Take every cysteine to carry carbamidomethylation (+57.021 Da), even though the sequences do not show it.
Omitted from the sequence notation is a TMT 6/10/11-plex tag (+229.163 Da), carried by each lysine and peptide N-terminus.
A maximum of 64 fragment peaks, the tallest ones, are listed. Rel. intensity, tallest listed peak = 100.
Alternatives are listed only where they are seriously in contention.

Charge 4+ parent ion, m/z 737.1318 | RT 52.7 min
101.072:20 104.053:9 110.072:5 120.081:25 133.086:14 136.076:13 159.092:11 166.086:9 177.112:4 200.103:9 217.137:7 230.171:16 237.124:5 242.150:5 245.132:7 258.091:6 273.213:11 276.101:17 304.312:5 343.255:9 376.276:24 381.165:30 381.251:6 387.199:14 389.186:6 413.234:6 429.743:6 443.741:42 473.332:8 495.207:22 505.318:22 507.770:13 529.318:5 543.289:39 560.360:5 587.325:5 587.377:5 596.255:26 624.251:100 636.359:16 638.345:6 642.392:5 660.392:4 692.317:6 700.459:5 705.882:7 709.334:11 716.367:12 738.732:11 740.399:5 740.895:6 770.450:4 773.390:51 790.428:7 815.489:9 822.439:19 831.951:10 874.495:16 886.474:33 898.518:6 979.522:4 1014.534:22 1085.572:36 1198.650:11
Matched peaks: 376.276 is y1 +K, 505.318 is y2 +E, 636.359 is y3 +M, 822.439 is y4 +W, 343.255 is b1 +L, 587.377 is b3 +PF, 700.459 is b4 +L, 815.489 is b5 +D, 101.072 is imm. Q, 104.053 is imm. M, 120.081 is imm. F, 136.076 is imm. Y, 159.092 is imm. W, 230.171 is cleaved tag
Possible identities:
1. LPFLDSQTGVAQSNCYIWMEK, probability 90%
Formula: C127[13C]8H207N29[15N]2O38S2 | Calculated mass: 2944.4869 Da | Bond coverage: 8 of 20 | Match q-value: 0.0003 | From protein: Double PHD fingers 2 (Dpf2, A0ABK0LDI8) | Taxon: Rattus norvegicus | Observed mass: 2944.498 Da

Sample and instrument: This one is from Rattus norvegicus. The study asks how gonadotropin-releasing hormone (GnRH) stimulation changes protein abundance and protein phosphorylation in the rat adenohypophysis, in relation to FSH synthesis and secretion. Male rats received a GnRH analog (gonadorelin) or served as negative controls, three pooled replicates per group. Samples were TMT-labelled, combined, fractionated by high-pH HPLC and analysed for the proteome and an IMAC-enriched phosphoproteome. Sample details: material: adenohypophysis; multiplexed conditions: negative control and GnRH (gonadorelin) treated. For digestion, trypsin was used. MS/MS on Q Exactive HF, fragmentation by HCD.